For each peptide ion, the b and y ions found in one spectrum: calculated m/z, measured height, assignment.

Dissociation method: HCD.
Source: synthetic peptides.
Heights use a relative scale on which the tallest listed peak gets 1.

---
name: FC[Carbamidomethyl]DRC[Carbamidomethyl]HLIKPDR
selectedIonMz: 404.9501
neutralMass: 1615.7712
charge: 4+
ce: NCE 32
mzs: [387.199, 175.119, 515.294, 490.575, 628.378, 398.889, 438.666, 194.103, 290.146, 437.231, 876.324, 741.462, 495.208, 258.150, 371.235, 739.265, 439.764, 314.692, 308.106, 519.779, 579.234, 989.408, 655.343, 597.830, 293.512, 443.218, 346.855, 551.750, 292.780]
intensities: [1.00, 0.59, 0.42, 0.41, 0.37, 0.37, 0.19, 0.14, 0.12, 0.10, 0.08, 0.07, 0.06, 0.06, 0.04, 0.02, 0.02, 0.02, 0.02, 0.02, 0.01, 0.01, 0.01, 0.01, 0.01, 0.01, 0.01, 0.01, 0.01]
assignment: ["y3", "y1", "y4", "y11+++", "y5", "y9+++", "b6++", "y3++", "y2", "y10+++", "b6", "y6", "b7++", "y4++", "y6++", "b5", "y7++", "y5++", "b2", "y8++", "b4", "b7", "y10++", "y9++", "y7+++", "b10+++", "y8+++", "b8++", "b6+++"]

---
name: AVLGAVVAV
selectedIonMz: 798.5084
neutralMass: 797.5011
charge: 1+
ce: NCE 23
mzs: [511.324, 610.392, 681.429, 412.255, 341.218, 628.403, 387.260, 515.319, 288.192, 284.197, 458.297, 189.123, 171.113, 727.471]
intensities: [1.00, 0.76, 0.50, 0.34, 0.09, 0.07, 0.04, 0.03, 0.01, 0.01, 0.01, 0.01, 0.01, 0.01]
assignment: ["b6", "b7", "b8", "b5", "b4", "y7", "y4", "y6", "y3", "b3", "y5", "y2", "b2", "y8"]

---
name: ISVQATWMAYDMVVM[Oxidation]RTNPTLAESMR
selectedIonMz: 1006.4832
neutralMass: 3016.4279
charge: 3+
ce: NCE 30
mzs: [1116.518, 1050.997, 1260.081, 1209.557, 1295.600, 201.123, 175.119, 988.492, 1015.479, 1359.629, 876.434, 933.947, 761.379, 499.287, 428.250]
intensities: [1.00, 0.83, 0.75, 0.58, 0.48, 0.41, 0.39, 0.37, 0.35, 0.35, 0.35, 0.29, 0.15, 0.12, 0.10]
assignment: ["y19++", "y18++", "y21++", "y20++", "y22++", "b2", "y1", "b9", "y17++", "y23++", "y15++", "y16++", "y13++", "b5", "b4"]

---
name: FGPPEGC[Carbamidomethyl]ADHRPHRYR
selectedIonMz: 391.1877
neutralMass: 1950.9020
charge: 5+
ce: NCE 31
mzs: [341.190, 511.281, 399.203, 175.119, 475.562, 364.701, 302.150, 456.555, 604.313, 205.097, 728.395, 338.182, 712.839, 568.795, 379.532, 442.752]
intensities: [1.00, 0.41, 0.36, 0.34, 0.25, 0.21, 0.19, 0.11, 0.11, 0.08, 0.07, 0.05, 0.04, 0.04, 0.03, 0.03]
assignment: ["y7+++", "y7++", "b4", "y1", "y11+++", "y5++", "b3", "y10+++", "y9++", "b2", "y5", "y2", "y11++", "y8++", "y8+++", "y6++"]

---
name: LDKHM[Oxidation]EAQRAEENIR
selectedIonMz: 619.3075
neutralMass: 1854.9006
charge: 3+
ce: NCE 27
mzs: [750.355, 681.825, 543.786, 608.307, 357.213, 814.402, 175.119, 494.272, 663.317, 531.289, 229.118, 784.860, 871.916, 770.350, 727.838, 841.387, 841.402, 731.368, 641.308, 402.246, 563.277, 444.238, 508.268]
intensities: [1.00, 0.37, 0.18, 0.16, 0.12, 0.08, 0.06, 0.04, 0.04, 0.04, 0.04, 0.04, 0.04, 0.03, 0.03, 0.03, 0.03, 0.03, 0.03, 0.03, 0.02, 0.02, 0.02]
assignment: ["y12++", "y11++", "y9++", "y10++", "b3", "y13++", "y1", "b4", "b11++", "y4", "b2", "b13++", "y14++", "b6", "b12++", "b7", "b14++", "y6", "b5", "y3", "b9++", "y7++", "y8++"]

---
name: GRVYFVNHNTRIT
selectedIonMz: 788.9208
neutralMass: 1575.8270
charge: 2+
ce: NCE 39
mzs: [836.441, 214.130, 672.850, 855.443, 954.512, 544.275, 1101.580, 722.398, 623.330, 1264.643, 487.254, 973.500, 741.400, 604.341, 1363.712, 313.198, 389.251, 594.799, 490.298, 682.359, 1188.591, 1087.543, 476.262, 632.825, 551.294, 233.150, 428.225, 729.392]
intensities: [1.00, 0.62, 0.54, 0.35, 0.35, 0.35, 0.33, 0.32, 0.30, 0.29, 0.26, 0.25, 0.20, 0.19, 0.19, 0.17, 0.15, 0.14, 0.12, 0.12, 0.12, 0.11, 0.09, 0.07, 0.06, 0.06, 0.05, 0.05]
assignment: ["b7", "b2", "b11++", "y7", "y8", "b9++", "y9", "b6", "b5", "y10", "b8++", "b8", "y6", "y5", "y11", "b3", "y3", "b10++", "y4", "y11++", "b10", "b9", "b4", "y10++", "y9++", "y2", "y7++", "b12++"]

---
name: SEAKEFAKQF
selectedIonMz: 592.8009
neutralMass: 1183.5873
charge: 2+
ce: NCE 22
mzs: [510.261, 484.764, 891.457, 294.145, 763.362, 217.082, 769.388, 422.240, 968.520, 640.345, 545.257, 692.325, 897.483, 288.119, 493.277, 416.214, 449.245, 549.285, 446.232, 1019.516, 166.086]
intensities: [1.00, 0.78, 0.74, 0.39, 0.27, 0.20, 0.17, 0.14, 0.13, 0.13, 0.12, 0.12, 0.10, 0.09, 0.08, 0.06, 0.05, 0.05, 0.04, 0.03, 0.03]
assignment: ["b9++", "y8++", "b8", "y2", "b7", "b2", "y6", "y3", "y8", "y5", "b5", "b6", "y7", "b3", "y4", "b4", "y7++", "y9++", "b8++", "b9", "y1"]

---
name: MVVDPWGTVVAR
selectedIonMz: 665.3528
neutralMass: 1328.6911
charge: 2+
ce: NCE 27
mzs: [885.494, 231.116, 443.251, 1099.589, 1000.521, 445.212, 602.362, 788.441, 330.185, 500.764, 444.293, 545.341, 345.224, 175.119, 1198.658, 246.156, 728.344, 550.298, 542.264, 394.724, 599.833, 785.365, 1084.550]
intensities: [1.00, 0.60, 0.50, 0.45, 0.44, 0.18, 0.16, 0.11, 0.10, 0.09, 0.03, 0.03, 0.02, 0.02, 0.02, 0.02, 0.01, 0.01, 0.01, 0.01, 0.01, 0.01, 0.01]
assignment: ["y8", "b2", "y8++", "y10", "y9", "b4", "y6", "y7", "b3", "y9++", "y4", "y5", "y3", "y1", "y11", "y2", "b6", "y10++", "b5", "y7++", "y11++", "b7", "b10"]

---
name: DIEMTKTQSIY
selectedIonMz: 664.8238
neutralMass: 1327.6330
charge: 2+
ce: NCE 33
mzs: [229.118, 182.081, 358.161, 840.446, 295.165, 1034.482, 971.487, 590.249, 489.201, 739.398, 1100.529, 819.392, 947.450, 510.256, 382.197, 517.745, 718.344, 611.304, 410.199, 1147.566, 607.310, 474.229, 574.287]
intensities: [1.00, 0.96, 0.70, 0.20, 0.18, 0.17, 0.15, 0.13, 0.12, 0.12, 0.11, 0.09, 0.06, 0.05, 0.04, 0.04, 0.03, 0.02, 0.02, 0.02, 0.02, 0.01, 0.01]
assignment: ["b2", "y1", "b3", "y7", "y2", "b9", "y8", "b5", "b4", "y6", "y9", "b7", "b8", "y4", "y3", "b9++", "b6", "y5", "b7++", "b10", "y10++", "b8++", "b10++"]